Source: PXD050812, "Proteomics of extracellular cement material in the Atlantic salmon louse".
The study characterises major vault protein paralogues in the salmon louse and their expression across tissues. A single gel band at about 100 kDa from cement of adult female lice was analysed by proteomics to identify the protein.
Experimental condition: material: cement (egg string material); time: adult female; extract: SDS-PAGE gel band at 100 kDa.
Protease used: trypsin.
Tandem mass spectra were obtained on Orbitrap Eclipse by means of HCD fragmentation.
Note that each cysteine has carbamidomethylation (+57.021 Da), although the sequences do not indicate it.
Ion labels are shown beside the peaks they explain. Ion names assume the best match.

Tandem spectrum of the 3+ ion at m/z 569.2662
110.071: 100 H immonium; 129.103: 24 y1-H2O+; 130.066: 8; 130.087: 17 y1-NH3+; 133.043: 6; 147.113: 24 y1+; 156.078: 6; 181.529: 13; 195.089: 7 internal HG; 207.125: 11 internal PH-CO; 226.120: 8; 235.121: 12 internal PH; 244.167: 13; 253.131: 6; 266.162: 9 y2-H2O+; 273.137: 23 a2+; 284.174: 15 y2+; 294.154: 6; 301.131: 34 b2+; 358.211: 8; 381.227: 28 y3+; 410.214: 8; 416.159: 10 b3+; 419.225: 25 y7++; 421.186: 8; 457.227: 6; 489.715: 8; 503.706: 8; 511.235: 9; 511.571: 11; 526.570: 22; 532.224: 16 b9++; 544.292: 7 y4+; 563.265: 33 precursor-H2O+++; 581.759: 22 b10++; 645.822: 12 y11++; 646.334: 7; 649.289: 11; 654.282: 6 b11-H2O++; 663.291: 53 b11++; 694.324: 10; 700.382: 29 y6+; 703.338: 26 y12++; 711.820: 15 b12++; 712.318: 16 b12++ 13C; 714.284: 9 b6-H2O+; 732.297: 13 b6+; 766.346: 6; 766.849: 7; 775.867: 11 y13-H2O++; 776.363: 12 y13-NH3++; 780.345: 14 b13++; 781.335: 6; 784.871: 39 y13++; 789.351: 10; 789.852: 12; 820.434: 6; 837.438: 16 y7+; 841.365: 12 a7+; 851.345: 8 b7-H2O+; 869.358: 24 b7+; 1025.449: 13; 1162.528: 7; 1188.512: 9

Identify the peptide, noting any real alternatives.
HYDTQSHHGVYPHK
Chance of being right: 0.99